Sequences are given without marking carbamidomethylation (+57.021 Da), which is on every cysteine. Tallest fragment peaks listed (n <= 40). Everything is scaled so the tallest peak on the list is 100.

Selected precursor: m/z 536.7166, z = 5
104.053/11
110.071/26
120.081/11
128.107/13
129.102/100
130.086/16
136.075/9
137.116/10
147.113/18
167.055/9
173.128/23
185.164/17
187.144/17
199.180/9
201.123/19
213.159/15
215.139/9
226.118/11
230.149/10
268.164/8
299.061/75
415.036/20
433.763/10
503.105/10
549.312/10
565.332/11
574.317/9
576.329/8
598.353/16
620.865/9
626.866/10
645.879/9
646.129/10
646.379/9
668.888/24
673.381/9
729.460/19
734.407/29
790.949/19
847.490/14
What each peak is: 104.05 -> Imm-M; 110.07 -> Imm-H; 129.10 -> y1-18; 130.09 -> y1-17; 147.11 -> y1; 173.13 -> a2; 201.12 -> b2; 433.76 -> y8(2+); 565.33 -> y16(3+); 576.33 -> y11(2+); 598.35 -> y17(3+); 668.89 -> y13(2+); 673.38 -> b6; 729.46 -> y7; 734.41 -> y14(2+); 790.95 -> y15(2+); 847.49 -> y16(2+)
Shortlist:
1. VTKTDKTLVLLMGKEGVHGGLINKK (0.90)
Chemical formula: C119H211N33O34S; Monoisotopic mass: 2678.5517 Da; Precursor error: -1.9 ppm; Matched intensity: 54%; Taxon: Homo sapiens; Order taken from the database: V1-T2, K3-K6, T7-L8, G13-K14, E15-V17, G19-K24

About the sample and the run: The sample is from Homo sapiens. Recorded for this sample: material: cell lysate; method: SILAC, Q Exactive; silac pair: MCF-10A vs MCF-7. Fragmentation type: HCD.